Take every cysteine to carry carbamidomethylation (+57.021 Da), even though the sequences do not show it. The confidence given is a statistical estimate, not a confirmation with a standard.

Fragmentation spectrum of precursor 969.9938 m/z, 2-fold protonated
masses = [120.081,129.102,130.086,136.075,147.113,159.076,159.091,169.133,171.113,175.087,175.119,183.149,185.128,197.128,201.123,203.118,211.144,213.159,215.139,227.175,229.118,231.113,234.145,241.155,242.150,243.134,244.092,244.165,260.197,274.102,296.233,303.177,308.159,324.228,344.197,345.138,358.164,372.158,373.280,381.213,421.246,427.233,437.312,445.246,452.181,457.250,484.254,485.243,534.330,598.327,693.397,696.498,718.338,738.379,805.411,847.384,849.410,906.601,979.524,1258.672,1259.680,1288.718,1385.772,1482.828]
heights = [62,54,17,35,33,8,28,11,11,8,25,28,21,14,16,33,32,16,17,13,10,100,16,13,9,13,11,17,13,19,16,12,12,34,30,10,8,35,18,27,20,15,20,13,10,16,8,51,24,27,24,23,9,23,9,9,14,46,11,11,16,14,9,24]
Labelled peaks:
y1	147.11
y2	234.15
y3	381.21
y7	738.38
y9	979.52
b2	231.11
b3	344.20
b4	445.25
b7	718.34
b8	847.38
y1-H2O	129.10
y1-NH3	130.09
y8-NH3	849.41
b4-H2O	427.23
b5-H2O	484.25
a2	203.12
internal GTD	274.10
internal DEL	358.16
imm F	120.08
Best match: (+26)-FGLTGTDELIQGNSVFSK - 0.90
Error: -0.2 ppm
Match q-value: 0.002
Taxon: Treponema denticola
Residues whose order the peaks leave open: F1-G2, G5-D7, I10-Q11, G12-V15

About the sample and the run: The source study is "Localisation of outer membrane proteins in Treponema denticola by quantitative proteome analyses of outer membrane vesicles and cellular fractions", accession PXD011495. The sample was taken from Treponema denticola ATCC 35405. Proteolytic enzyme: trypsin. The measurements were made on Q Exactive.